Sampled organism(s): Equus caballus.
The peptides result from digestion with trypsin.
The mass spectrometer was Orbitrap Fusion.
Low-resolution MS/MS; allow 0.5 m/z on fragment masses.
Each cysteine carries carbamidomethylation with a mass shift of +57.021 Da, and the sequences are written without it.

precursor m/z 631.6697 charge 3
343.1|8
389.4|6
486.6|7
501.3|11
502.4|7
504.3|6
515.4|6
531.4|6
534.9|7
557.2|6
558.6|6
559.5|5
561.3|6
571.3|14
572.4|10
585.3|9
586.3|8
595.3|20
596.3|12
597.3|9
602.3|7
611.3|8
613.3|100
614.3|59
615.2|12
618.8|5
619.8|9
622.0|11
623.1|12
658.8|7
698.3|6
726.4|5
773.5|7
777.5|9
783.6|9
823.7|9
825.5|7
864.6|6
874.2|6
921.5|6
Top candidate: TQLVNVAVFGSPWM[Oxidation]TVK (high, 90%)
Modifications: oxidation on M14
Matched intensity: 13%
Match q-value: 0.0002
Precursor neutral mass: 1891.987 Da
Stretches of unproven order: T1-L3, V4-V6, A7-V8, P12-V16
Annotated peaks:
ion	m/z
y6	777.5
y6^2	389.4
y8 +GS	921.5
y9^2 +F	534.9
y11^2 +AV	619.8
b3 +TQL	343.1
b8	825.5
b10^2 +FG	515.4
b16^2	874.2